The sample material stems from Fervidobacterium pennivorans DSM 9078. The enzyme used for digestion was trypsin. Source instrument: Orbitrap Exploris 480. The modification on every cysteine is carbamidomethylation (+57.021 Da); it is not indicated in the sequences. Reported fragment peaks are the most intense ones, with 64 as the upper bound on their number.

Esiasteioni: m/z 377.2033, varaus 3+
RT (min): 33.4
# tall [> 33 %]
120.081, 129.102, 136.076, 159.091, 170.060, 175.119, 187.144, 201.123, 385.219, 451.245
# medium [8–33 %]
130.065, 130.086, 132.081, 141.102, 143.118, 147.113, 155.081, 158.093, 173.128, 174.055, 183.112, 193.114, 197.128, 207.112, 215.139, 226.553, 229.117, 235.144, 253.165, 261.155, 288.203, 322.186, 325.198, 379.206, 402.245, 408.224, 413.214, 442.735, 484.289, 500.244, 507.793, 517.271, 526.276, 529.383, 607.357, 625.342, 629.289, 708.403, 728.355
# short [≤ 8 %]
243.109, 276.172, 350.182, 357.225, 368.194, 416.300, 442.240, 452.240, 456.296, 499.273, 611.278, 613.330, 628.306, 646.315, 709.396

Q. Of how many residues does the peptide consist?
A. Residue count: 9.

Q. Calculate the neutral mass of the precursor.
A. From (m/z − 1.00728) × 3 we get 1128.588 Da.

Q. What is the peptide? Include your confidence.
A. DLRVEDNIR
Match confidence: very high, 99%
Close rivals: none

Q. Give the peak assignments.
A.
  158.093 y1-NH3
  175.119 y1
  193.114 b3++
  201.123 a2
  229.117 b2
  288.203 y2
  357.225 a3
  368.194 b3-NH3
  385.219 b3
  402.245 y3
  442.240 y7-H2O++
  442.735 y7-NH3++
  451.245 y7++
  456.296 a4
  484.289 b4
  499.273 y8-NH3++
  500.244 y4-NH3
  517.271 y4
  613.330 b5
  628.306 y5-H2O
  629.289 y5-NH3
  646.315 y5
  728.355 b6

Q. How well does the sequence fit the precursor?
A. Computed m/z 377.2035, giving -0.6 ppm error.